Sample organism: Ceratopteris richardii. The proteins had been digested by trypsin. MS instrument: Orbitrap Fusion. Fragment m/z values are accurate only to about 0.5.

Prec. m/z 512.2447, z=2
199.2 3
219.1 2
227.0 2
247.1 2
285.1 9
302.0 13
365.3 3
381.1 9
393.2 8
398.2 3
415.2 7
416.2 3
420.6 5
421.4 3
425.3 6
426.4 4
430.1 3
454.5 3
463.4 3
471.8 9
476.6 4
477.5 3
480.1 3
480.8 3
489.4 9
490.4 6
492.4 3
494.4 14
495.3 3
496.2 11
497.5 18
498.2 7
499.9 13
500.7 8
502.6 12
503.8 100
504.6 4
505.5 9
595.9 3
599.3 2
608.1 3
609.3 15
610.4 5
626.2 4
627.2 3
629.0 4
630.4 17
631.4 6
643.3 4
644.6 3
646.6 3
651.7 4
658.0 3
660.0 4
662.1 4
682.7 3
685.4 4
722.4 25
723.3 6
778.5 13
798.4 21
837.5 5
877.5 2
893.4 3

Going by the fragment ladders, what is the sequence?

A precursor at m/z 512.2447 with charge 2+ means a neutral mass of 1022.475 Da.

From the C-terminus, the y series, with water plus one proton (19.018) as its origin:
y? 381.1: +362.1 = a gap (residues unknown)
y? 496.2: +115.1 = D
y? 609.3: +113.1 = L/I
y? 722.4: +113.1 = L/I
y? 837.5: +115.1 = D
The last y ion falls 186.0 short of MH+, which corresponds to W

Take a proton (1.007) as the start and read the b series from the N-terminus:
b2 302.0: +301.0 = possibly D + W
b3 415.2: +113.2 = L/I
b5 643.3: +228.1 = possibly D + L/I, or E + V, or M + P, or N + N
b7 877.5: +234.2 = possibly A + Y, or F + S, or H + P, or M(+15.99) + S
Delta mass, final b ion to full peptide (MH+ minus water): 128.0 = K/Q

What the steps support is WDLLD(234.2 Da)(K/Q); they leave the rest open. L stands for leucine or isoleucine, which have the same mass.

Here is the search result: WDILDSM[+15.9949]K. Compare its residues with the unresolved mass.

Gap 234.2 -> SM[+15.9949] (234.067)
Peptide mass: 1022.474 Da (calculated).

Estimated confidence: firm
Marked peaks:
b(2)-NH3	285.1
b(2)	302.0
y(3)	381.1
b(3)	415.2
y(4)	496.2
y(5)	609.3
y(5) isotope	610.4
b(5)	643.3
y(6)	722.4
y(6) isotope	723.3
y(7)	837.5
b(7)	877.5